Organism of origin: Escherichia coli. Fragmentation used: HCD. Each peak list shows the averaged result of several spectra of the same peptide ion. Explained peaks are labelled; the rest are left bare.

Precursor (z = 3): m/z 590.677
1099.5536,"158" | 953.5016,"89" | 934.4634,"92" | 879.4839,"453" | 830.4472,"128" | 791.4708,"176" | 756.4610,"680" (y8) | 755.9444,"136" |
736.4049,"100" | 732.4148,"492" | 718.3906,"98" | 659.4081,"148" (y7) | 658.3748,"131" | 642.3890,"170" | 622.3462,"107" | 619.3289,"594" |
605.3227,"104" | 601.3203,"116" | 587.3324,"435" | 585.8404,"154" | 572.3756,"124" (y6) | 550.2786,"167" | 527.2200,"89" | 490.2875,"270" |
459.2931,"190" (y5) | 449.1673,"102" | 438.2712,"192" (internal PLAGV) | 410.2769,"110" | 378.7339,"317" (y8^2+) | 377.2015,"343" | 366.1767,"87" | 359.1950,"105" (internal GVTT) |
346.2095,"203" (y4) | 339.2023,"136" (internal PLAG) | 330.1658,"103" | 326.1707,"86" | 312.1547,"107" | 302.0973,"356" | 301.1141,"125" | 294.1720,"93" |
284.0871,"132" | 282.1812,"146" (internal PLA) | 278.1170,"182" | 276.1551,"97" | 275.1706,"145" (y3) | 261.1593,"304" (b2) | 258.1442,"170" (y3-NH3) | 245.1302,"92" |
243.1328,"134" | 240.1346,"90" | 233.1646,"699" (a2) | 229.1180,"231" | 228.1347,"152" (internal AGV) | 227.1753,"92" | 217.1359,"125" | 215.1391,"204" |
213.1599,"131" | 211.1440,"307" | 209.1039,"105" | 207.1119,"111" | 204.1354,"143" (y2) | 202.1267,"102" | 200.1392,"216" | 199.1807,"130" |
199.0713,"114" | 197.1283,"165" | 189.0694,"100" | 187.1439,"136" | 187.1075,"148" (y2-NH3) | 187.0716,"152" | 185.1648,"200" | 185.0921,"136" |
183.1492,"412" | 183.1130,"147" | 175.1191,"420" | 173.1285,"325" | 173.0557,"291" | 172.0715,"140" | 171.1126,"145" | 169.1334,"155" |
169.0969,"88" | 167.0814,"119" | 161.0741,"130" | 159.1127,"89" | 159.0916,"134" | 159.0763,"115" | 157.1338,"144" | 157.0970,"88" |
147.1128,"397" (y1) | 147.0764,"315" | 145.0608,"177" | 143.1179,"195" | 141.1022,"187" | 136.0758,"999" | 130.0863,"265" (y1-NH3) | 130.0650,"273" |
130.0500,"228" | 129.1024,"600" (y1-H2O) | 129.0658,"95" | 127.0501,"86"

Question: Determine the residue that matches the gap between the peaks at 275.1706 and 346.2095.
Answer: The residue matching the gap of 71.0389 is alanine (A), residue mass 71.0371.

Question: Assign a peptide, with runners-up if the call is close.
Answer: IFPLAGVTTNPSIIAAGK
Confidence in the match: 0.99

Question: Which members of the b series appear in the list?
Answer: b2.

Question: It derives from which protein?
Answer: Fructose-6-phosphate aldolase 1 (fsaA, P78055), residues 19 to 36.

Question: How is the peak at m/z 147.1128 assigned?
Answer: Assignment for m/z 147.1128: y1, i.e. the last residue (K), charge 1+.